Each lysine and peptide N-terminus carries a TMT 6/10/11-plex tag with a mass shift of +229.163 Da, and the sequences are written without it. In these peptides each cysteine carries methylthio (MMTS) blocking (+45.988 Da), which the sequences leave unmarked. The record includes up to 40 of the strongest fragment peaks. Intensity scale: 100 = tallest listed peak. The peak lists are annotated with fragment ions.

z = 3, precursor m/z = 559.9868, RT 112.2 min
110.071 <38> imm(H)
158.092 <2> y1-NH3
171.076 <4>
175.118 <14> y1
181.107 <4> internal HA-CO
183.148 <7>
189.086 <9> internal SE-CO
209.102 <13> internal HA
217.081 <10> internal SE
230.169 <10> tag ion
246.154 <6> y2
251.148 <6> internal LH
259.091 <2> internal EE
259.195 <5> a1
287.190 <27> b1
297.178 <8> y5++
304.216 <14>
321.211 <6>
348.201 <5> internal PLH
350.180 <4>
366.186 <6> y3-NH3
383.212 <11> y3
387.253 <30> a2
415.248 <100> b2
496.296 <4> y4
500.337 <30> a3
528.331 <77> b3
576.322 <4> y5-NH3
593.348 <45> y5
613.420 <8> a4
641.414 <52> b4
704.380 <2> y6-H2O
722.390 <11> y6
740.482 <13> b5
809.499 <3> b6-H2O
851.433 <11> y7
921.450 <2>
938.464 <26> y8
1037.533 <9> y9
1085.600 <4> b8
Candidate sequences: {"GQLLVSEEPLHAR": "99%"}
Mods: only the fixed ones
Elemental formula: C71[13C]4H125N20[15N]O22
Explained intensity: 94%
Backbone bonds with an ion: 12 of 12
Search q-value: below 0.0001

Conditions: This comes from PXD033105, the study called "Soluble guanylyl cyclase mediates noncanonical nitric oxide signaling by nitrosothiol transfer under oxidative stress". The study's record names Mus musculus and Rattus norvegicus. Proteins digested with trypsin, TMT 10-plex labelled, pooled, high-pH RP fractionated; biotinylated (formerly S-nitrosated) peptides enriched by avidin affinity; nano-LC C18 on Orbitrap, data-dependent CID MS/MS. Enzymatic digestion was performed using trypsin. Run on Q Exactive HF.